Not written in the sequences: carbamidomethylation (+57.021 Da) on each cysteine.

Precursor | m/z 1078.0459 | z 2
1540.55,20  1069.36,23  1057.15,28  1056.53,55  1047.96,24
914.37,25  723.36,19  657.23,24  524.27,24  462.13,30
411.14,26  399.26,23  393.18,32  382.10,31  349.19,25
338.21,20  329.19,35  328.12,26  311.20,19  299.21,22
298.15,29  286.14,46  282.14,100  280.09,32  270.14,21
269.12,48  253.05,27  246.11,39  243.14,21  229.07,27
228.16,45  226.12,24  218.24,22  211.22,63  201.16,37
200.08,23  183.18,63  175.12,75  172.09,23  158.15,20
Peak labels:
175.12: y1 +R
246.11: y2 +A
657.23: y6
914.37: y8 +EQ
172.09: b1 +[+43.0058]-Q
286.14: b2 +N
399.26: b3 +L
158.15: y1-17
228.16: y2-18
269.12: b2-17
382.10: b3-17
1069.36: p-18(2+)
Candidates, best first: {"[+43.0058]-QNLAQQERTEEQLANIAR": "40%"}
Precursor neutral mass: 2154.077 Da

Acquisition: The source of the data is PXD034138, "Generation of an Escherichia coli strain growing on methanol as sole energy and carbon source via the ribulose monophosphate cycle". Taxonomy: Escherichia coli. The sample: material: cells. Digestion protease: trypsin. Note that the instrument was Orbitrap Fusion Lumos. Fragment m/z values are accurate only to about 0.5.